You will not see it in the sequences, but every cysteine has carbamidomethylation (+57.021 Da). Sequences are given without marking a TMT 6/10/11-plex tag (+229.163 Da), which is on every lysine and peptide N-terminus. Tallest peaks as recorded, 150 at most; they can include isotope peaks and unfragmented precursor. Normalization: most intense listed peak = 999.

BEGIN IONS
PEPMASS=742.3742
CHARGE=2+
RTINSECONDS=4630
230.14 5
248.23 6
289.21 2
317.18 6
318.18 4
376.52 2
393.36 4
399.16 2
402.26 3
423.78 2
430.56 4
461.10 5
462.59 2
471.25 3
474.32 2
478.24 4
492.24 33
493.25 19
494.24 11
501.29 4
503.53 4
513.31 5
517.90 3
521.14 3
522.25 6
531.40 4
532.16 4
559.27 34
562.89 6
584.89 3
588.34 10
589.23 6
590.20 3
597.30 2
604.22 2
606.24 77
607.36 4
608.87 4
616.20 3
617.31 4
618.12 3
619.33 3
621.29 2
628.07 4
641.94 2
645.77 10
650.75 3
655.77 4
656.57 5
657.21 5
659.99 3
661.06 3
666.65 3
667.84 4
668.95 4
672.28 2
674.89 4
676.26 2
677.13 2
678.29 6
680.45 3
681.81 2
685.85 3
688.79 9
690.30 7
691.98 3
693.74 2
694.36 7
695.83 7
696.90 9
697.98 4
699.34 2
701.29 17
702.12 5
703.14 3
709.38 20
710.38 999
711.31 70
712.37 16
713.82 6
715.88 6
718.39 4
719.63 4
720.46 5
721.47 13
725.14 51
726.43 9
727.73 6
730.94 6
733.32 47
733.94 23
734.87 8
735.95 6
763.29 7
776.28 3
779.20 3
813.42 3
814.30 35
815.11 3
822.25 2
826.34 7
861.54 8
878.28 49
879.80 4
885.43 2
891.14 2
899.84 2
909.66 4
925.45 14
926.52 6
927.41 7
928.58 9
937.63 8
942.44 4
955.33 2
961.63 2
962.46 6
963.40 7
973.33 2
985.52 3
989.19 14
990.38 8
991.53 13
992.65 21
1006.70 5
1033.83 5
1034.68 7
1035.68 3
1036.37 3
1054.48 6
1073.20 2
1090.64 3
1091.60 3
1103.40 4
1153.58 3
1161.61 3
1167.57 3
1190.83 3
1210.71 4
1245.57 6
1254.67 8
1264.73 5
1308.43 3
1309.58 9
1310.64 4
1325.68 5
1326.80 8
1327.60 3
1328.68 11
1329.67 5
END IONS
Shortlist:
#1 SLEGM[Oxidation]DQFGVR, probability 0.90
Error: -0.1 ppm
Matched intensity: 10%
From protein: T-complex protein 1 subunit delta (PAPYR_8727, A0ABQ8UA52)
Residues: 421-431
Neutral mass: 1482.734 Da
Ions assigned: b3 (559.27), y5 (606.24), y5 isotope (607.36), parent-H2O 2+ (733.32), b6 (878.28)

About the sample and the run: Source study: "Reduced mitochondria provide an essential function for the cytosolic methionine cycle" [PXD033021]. Sample origin: Paratrimastix pyriformis. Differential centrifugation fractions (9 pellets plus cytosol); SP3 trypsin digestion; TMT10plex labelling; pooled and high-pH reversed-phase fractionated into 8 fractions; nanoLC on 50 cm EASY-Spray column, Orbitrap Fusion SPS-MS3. The sample: material: cells; tmt channels: differential centrifugation subcellular fractions (LOPIT). For digestion, trypsin was used. For these measurements the instrument was Orbitrap Fusion and fragmentation was done by CID. Fragment m/z values are accurate only to about 0.5.